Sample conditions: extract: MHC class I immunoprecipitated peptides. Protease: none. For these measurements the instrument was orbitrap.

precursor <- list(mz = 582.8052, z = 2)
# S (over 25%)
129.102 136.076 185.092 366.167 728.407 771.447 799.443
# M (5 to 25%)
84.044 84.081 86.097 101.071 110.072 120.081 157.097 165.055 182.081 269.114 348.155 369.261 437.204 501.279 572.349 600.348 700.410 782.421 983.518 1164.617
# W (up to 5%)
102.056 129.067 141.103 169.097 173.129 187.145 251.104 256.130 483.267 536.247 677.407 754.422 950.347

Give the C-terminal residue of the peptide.
Tyrosine, symbol Y.

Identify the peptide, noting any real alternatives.
RSLGSVQAPSY, probability 99%

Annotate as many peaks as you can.
182.081 y1; 269.114 y2; 366.167 y3; 437.204 y4; 501.279 b5; 600.348 b6; 728.407 b7; 799.443 b8; 251.104 y2-H2O; 348.155 y3-H2O; 483.267 b5-H2O; 782.421 b8-NH3; 572.349 a6; 700.410 a7; 771.447 a8; 141.103 int AP-CO; 157.097 int PS-CO; 169.097 int AP; 185.092 int PS; 256.130 int APS; 84.044 imm. Q-NH3; 86.097 imm. L/I; 101.071 imm. Q; 136.076 imm. Y

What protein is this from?
Keratin, type I cytoskeletal 18 (KRT18, P05783), residues 14 to 24.

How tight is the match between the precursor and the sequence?
A theoretical m/z of 582.8040 puts the error at +2.0 ppm.